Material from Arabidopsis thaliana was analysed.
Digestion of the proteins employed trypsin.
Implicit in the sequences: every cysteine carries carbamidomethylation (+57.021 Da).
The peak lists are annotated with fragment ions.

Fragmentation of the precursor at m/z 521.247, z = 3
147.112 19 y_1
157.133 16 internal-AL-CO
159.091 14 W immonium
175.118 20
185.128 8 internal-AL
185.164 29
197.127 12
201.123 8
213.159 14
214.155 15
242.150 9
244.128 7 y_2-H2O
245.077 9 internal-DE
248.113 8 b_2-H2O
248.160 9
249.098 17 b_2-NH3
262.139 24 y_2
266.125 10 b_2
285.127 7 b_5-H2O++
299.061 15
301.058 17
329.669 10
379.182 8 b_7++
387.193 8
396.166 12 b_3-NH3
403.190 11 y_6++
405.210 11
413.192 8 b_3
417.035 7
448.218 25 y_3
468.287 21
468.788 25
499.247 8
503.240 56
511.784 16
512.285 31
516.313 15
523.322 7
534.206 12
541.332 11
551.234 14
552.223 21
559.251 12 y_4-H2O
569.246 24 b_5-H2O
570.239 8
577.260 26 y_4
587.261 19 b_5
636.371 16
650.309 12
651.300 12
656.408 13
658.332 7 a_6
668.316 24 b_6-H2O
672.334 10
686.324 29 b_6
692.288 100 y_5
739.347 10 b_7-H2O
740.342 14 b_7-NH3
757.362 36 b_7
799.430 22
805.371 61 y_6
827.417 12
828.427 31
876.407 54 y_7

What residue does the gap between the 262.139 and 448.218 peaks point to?
They sit 186.079 apart, and that matches tryptophan (W) (residue mass 186.079).

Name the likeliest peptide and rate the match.
QHFSSVALDEWDK, probability 99%

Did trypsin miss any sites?
No.

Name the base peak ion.
The ion y_5 gives the peak at m/z 692.288; it corresponds to the last 5 residues (DEWDK), charge 1+.